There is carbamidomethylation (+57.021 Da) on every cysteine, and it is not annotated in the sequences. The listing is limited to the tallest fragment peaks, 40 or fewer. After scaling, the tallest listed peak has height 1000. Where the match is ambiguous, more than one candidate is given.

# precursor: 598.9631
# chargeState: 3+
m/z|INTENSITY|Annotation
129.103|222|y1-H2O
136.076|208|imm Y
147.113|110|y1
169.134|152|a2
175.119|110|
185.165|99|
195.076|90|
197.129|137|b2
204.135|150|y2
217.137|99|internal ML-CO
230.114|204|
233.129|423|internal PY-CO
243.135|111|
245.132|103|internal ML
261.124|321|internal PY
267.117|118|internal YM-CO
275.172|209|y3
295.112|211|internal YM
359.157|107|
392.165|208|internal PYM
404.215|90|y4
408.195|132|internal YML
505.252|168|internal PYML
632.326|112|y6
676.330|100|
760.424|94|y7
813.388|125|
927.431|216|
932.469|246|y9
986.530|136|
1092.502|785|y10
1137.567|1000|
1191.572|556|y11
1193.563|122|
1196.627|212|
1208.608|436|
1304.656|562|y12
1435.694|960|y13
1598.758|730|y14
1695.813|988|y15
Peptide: VPYMLVCGDKEVEAGK, very high
Modifications: only the fixed ones | Elemental formula: C78H127N19O25S2 | Theoretical neutral mass: 1793.8692 Da | Bonds covered: 13 of 15 | Neutral mass: 1793.867 Da | Residues the ladder does not order: G8-D9, E11-V12

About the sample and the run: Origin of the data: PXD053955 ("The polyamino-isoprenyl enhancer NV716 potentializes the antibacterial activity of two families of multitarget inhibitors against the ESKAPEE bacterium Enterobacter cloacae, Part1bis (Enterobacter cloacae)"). Sample origin: Enterobacter cloacae. Peptides were produced with trypsin as the protease. Data were collected on Q Exactive Plus. Peaks come from MaxQuant's processed lists, in which most multiply charged fragments are given as 1+.